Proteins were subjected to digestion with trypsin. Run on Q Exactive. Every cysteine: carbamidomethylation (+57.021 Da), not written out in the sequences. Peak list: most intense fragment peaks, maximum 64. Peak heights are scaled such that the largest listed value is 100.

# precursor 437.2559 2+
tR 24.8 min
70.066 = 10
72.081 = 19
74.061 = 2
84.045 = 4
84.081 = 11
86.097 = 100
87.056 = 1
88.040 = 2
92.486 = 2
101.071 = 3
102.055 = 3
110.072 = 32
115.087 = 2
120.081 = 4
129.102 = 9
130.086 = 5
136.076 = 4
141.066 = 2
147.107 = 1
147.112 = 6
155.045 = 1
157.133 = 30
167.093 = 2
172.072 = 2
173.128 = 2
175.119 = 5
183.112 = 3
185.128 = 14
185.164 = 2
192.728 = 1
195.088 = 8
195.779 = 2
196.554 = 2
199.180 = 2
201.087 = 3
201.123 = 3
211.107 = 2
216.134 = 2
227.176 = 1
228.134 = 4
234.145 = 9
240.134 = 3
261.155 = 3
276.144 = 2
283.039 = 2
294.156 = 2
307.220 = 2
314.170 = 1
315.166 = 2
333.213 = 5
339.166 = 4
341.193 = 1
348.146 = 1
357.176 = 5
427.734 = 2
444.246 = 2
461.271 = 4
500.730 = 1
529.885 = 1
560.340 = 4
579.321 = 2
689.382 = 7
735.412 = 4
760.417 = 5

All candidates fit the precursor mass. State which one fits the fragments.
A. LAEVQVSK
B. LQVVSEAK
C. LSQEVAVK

Answer: A

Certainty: 0.99
Ions assigned: y1 147.112 | y2 234.145 | y3 333.213 | y4 461.271 | y5 560.340 | y6 689.382 | y7 760.417 | b2 185.128 | b3 314.170 | y1-18 129.102 | y1-17 130.086 | y2-18 216.134 | y4-17 444.246 | a2 157.133 | int(AE) 201.087 | int(VQ) 228.134 | int(QVS) 315.166 | int(EVQ-18) 339.166 | int(EVQ) 357.176 | imm V 72.081 | imm E-18 84.045 | imm K-17 84.081 | imm L/I 86.097 | imm Q 101.071 | imm E 102.055